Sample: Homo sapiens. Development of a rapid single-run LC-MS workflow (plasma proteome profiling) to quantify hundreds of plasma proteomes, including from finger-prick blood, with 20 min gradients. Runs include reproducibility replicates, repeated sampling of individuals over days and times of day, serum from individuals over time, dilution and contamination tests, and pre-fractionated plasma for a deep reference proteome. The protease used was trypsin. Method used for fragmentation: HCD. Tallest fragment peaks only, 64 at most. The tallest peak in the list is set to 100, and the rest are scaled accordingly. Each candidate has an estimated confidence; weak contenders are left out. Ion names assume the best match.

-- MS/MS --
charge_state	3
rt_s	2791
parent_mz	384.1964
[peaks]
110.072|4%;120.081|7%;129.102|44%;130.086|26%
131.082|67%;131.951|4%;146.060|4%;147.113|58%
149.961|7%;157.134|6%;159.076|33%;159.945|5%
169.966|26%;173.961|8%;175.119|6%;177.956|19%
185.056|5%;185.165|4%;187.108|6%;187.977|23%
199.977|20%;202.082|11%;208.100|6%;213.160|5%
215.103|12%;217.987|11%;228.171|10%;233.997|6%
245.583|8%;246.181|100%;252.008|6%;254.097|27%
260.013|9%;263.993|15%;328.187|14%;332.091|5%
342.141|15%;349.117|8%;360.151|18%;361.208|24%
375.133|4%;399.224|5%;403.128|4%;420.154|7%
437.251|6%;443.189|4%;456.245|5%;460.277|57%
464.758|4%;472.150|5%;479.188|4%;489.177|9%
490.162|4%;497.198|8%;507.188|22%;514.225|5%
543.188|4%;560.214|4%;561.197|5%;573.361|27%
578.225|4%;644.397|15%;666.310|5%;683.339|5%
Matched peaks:
- y1, 147.113
- y2, 246.181
- y3, 361.208
- y4, 460.277
- y5, 573.361
- y6, 644.397
- b2, 159.076
- b4, 360.151
- b5, 507.188
- b6, 578.225
- y1-H2O, 129.102
- y1-NH3, 130.086
- y2-H2O, 228.171
- b4-H2O, 342.141
- b5-CH4SO, 443.189
- b5-H2O, 489.177
- b5-NH3, 490.162
- b6-CH4SO, 514.225
- b6-H2O, 560.214
- b6-NH3, 561.197
- a2, 131.082
- int IV-CO, 185.165
- int VD-CO, 187.108
- int SN, 202.082
- int IV, 213.160
- int VD, 215.103
- int IVD, 328.187
- int SNM[+15.9949], 349.117
- int AIVD, 399.224
- int ASNM[+15.9949], 420.154
Candidate: SASNM[+15.9949]AIVDVK (confidence 0.99)
PTMs: oxidation on M5; Formula: C47H83N13O18S; Calculated mass: 1149.5700 Da; Precursor error: -2.3 ppm; Share of listed intensity explained: 68%; Backbone bonds with an ion: 8 of 10; Source protein: Alpha-2-macroglobulin (A2M, P01023); Protein's organism: Homo sapiens; Observed mass: 1149.567 Da; Order not fixed by the main ion series: S1-A2, S3-N4